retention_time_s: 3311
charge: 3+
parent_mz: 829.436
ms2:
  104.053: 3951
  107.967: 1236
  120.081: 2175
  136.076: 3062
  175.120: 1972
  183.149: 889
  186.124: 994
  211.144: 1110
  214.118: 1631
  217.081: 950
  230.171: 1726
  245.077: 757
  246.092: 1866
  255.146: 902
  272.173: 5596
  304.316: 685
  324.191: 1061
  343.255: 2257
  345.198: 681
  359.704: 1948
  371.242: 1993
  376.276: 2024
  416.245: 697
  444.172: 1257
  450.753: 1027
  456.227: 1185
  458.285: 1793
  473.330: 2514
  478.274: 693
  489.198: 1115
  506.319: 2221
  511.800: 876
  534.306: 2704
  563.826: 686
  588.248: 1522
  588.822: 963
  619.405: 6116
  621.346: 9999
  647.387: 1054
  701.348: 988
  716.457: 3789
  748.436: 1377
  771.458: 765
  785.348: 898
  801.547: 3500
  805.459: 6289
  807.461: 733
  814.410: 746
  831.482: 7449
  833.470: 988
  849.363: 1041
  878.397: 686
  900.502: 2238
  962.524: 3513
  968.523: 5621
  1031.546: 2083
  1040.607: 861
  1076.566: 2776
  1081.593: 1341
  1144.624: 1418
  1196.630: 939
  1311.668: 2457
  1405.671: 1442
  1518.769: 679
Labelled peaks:
175.120 y1 +R
272.173 y2 +P
371.242 y3 +V
186.124 y3++
534.306 y4 +Y
647.387 y5 +L
748.436 y6 +T
805.459 y7 +G
968.523 y8 +Y
1081.593 y9 +L
1196.630 y10 +D
1311.668 y11 +D
345.198 b1 +(+229.16)-D
458.285 b2 +L
621.346 b3 +Y
831.482 b5 +PL
962.524 b6 +M
1076.566 b7 +N
1405.671 b10 +VDD
1518.769 b11 +L
255.146 y2-NH3
183.149 internal PL-CO
211.144 internal PL
214.118 internal NV
246.092 internal MN
444.172 internal NVDD
456.227 internal PLMN
104.053 immonium M
136.076 immonium Y
230.171 cleaved tag
Best hit: (+229.16)-DLYPLMNVDDLYGTLYVPR [99%]
Molecular formula: C112[13C]4H177N24[15N]O33S | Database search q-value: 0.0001 | Protein match: Sarcosine dehydrogenase, mitochondrial (Sardh, Q64380) | Protein's organism: Rattus norvegicus | Observed mass: 2485.286 Da

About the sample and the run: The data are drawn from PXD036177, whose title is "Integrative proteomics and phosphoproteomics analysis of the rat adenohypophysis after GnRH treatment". Taxonomy: Rattus norvegicus. Experimental condition: material: adenohypophysis; multiplexed conditions: negative control and GnRH (gonadorelin) treated. enzyme=trypsin. Tandem mass spectra were obtained on Q Exactive HF by means of HCD fragmentation.